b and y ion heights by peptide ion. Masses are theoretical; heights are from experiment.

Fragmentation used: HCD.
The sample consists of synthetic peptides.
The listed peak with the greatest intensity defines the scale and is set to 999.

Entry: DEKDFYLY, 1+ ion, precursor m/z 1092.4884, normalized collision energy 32
245.077 : 115 <b2>
373.172 : 193 <b3>
488.199 : 999 <b4>
635.267 : 491 <b5>
798.330 : 456 <b6>
911.415 : 237 <b7>

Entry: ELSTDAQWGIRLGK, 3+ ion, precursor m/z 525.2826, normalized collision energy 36
147.113 : 68 <y1>
204.134 : 80 <y2>
237.163 : 4 <y4^2>
243.134 : 79 <b2>
293.705 : 6 <y5^2>
317.218 : 84 <y3>
322.216 : 68 <y6^2>
415.256 : 102 <y7^2>
473.319 : 216 <y4>
479.285 : 56 <y8^2>
514.804 : 197 <y9^2>
546.241 : 6 <b5>
572.317 : 208 <y10^2>
586.404 : 120 <y5>
622.841 : 107 <y11^2>
643.425 : 979 <y6>
666.357 : 159 <y12^2>
829.504 : 999 <y7>
957.563 : 182 <y8>
1028.600 : 98 <y9>
1143.627 : 79 <y10>

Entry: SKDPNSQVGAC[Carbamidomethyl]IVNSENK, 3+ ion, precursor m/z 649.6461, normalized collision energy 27
131.081 : 81 <y2^2>
147.113 : 94 <y1>
216.134 : 159 <b2>
261.156 : 154 <y2>
331.161 : 71 <b3>
345.674 : 58 <y6^2>
379.177 : 135 <b7^2>
402.217 : 52 <y7^2>
428.712 : 85 <b8^2>
457.222 : 97 <b9^2>
477.230 : 188 <y4>
482.232 : 234 <y8^2>
492.741 : 154 <b10^2>
517.750 : 57 <y9^2>
542.257 : 108 <b5>
546.261 : 38 <y10^2>
572.756 : 146 <b11^2>
591.273 : 628 <y5>
595.795 : 142 <y11^2>
629.289 : 205 <b6>
629.298 : 205 <b12^2>
678.832 : 57 <b13^2>
690.342 : 999 <y6>
757.348 : 275 <b7>
779.370 : 43 <b15^2>
803.426 : 498 <y7>
808.888 : 98 <y15^2>
856.416 : 211 <b8>
866.402 : 117 <y16^2>
913.437 : 140 <b9>
963.456 : 422 <y8>
984.474 : 211 <b10>
1034.494 : 125 <y9>
1091.515 : 491 <y10>
1144.505 : 192 <b11>
1190.583 : 102 <y11>
1257.589 : 44 <b12>

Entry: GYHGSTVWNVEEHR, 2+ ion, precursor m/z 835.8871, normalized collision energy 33
175.119 : 392 <y1>
312.178 : 520 <y2>
358.151 : 712 <b3>
415.172 : 303 <b4>
441.220 : 155 <y3>
502.204 : 146 <b5>
570.263 : 216 <y4>
603.252 : 119 <b6>
657.315 : 65 <y11^2>
669.331 : 157 <y5>
702.321 : 153 <b7>
725.845 : 774 <y12^2>
783.374 : 379 <y6>
807.376 : 40 <y13^2>
888.400 : 66 <b8>
969.454 : 821 <y7>
1002.443 : 71 <b9>
1068.522 : 321 <y8>
1101.511 : 63 <b10>
1169.570 : 295 <y9>
1230.554 : 51 <b11>
1256.602 : 350 <y10>
1313.623 : 999 <y11>
1359.596 : 42 <b12>
1450.682 : 44 <y12>

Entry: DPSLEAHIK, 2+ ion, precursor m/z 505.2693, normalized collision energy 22
147.113 : 58 <y1>
213.087 : 114 <b2>
260.197 : 51 <y2>
300.119 : 103 <b3>
397.256 : 30 <y3>
399.229 : 198 <y7^2>
413.203 : 59 <b4>
447.756 : 999 <y8^2>
468.293 : 95 <y4>
542.246 : 51 <b5>
597.336 : 303 <y5>
613.283 : 20 <b6>
710.420 : 161 <y6>
750.342 : 55 <b7>
797.452 : 281 <y7>
863.426 : 69 <b8>
894.504 : 4 <y8>

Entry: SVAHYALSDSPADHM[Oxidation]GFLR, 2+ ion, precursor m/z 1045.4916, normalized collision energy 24
175.119 : 225 <y1>
395.204 : 519 <b4>
558.267 : 637 <b5>
629.304 : 591 <b6>
742.388 : 582 <b7>
776.387 : 888 <y6>
829.420 : 281 <b8>
848.393 : 251 <y15^2>
916.923 : 555 <y16^2>
944.447 : 931 <b9>
952.441 : 494 <y17^2>
1031.479 : 313 <b10>
1059.504 : 548 <y9>
1128.532 : 128 <b11>
1146.536 : 999 <y10>
1261.563 : 319 <y11>
1314.596 : 735 <b13>
1348.595 : 681 <y12>
1461.679 : 460 <y13>
1532.716 : 371 <y14>
1695.780 : 192 <y15>

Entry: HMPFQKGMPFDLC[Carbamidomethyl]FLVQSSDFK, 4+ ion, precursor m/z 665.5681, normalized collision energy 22
147.113 : 78 <y1>
269.107 : 138 <b2>
294.181 : 123 <y2>
356.169 : 103 <y6^2>
405.703 : 185 <y7^2>
409.208 : 75 <y3>
439.535 : 49 <b11^3>
462.245 : 85 <y8^2>
477.230 : 87 <b12^3>
479.225 : 61 <b8^2>
496.240 : 158 <y4>
513.228 : 36 <b4>
530.574 : 155 <b13^3>
535.779 : 132 <y9^2>
579.596 : 104 <b14^3>
583.272 : 456 <y5>
601.286 : 36 <b10^2>
615.795 : 112 <y10^2>
617.291 : 233 <b15^3>
641.286 : 74 <b5>
650.314 : 194 <b16^3>
658.799 : 444 <b11^2>
672.337 : 22 <y11^2>
711.331 : 875 <y6>
715.341 : 401 <b12^2>
716.348 : 155 <y18^3>
722.011 : 81 <b18^3>
769.381 : 26 <b6>
795.357 : 644 <b13^2>
810.399 : 824 <y7>
826.403 : 23 <b7>
868.891 : 999 <b14^2>
923.483 : 286 <y8>
925.433 : 671 <b15^2>
957.443 : 31 <b8>
974.967 : 115 <b16^2>
1070.552 : 163 <y9>
1230.582 : 39 <y10>